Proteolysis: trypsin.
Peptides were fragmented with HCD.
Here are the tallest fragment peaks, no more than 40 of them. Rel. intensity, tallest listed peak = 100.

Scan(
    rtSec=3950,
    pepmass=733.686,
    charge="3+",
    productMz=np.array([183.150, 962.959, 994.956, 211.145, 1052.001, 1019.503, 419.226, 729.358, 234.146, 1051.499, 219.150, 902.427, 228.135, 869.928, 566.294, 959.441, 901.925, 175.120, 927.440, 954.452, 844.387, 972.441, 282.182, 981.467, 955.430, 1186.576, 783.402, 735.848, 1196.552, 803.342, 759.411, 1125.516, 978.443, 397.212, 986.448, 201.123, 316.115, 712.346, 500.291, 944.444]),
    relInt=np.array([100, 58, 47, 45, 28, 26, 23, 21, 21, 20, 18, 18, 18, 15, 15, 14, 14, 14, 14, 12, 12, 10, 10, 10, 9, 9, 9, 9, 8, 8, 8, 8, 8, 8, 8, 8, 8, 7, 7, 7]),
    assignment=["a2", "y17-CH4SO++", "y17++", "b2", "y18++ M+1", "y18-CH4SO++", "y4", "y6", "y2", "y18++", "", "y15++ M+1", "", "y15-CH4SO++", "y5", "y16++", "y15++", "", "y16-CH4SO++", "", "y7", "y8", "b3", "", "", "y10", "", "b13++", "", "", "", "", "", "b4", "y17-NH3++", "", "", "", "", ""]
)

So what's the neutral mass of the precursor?
2198.036 Da. Working: subtract the proton mass 1.00728 from the m/z, then multiply by 3.

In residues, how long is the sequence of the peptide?
The peptide has 19 residues.

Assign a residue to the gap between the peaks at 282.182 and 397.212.
The interval measures 115.030 and matches aspartate (D), residue mass 115.027.

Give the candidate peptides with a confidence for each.
* PLADTM(ox)RPDTLQDYFGQSK - very strong, 99%